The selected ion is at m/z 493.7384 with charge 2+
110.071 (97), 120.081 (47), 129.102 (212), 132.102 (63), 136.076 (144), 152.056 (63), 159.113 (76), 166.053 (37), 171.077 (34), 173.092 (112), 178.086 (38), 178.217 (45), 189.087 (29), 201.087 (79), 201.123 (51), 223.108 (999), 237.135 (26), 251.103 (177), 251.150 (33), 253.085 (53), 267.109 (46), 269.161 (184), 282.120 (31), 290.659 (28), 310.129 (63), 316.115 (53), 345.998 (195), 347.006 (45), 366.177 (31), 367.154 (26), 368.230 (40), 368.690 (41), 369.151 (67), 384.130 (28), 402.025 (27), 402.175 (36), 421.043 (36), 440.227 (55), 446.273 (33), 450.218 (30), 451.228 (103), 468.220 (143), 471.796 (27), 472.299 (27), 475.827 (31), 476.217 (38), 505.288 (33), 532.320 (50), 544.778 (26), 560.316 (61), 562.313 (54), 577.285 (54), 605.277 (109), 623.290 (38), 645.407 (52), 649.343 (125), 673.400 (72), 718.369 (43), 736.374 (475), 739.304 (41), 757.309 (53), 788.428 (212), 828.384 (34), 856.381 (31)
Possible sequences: {"SYSSGHVHL": 0.99}
Molecular formula: C43H63N13O14
Precursor error: +0.5 ppm
Share of listed intensity explained: 50%
Protein match: Complement C5 (C5, P01031)
Stretches of unproven order: none
Fragment assignments: imm. H = 110.07, y1 = 132.10, imm. Y = 136.08, a2 = 223.11, internal HV = 237.14, b2 = 251.10, y2-18 = 251.15, y2 = 269.16, internal SGH = 282.12, b6^2+ = 310.13, y3 = 368.23, y7^2+ = 368.69, internal SSGH = 369.15, y8^2+ = 450.22, y4 = 505.29, y5 = 562.31, y6 = 649.34, y7-18 = 718.37, y7 = 736.37

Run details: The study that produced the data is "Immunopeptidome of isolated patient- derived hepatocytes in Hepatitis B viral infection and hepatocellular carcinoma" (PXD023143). Organism(s): Homo sapiens. Recorded for this sample: extract: HLA-I bound peptides (immunoprecipitation). The samples were not digested with a protease. Precursors were fragmented using HCD; instrument: Orbitrap Fusion Lumos.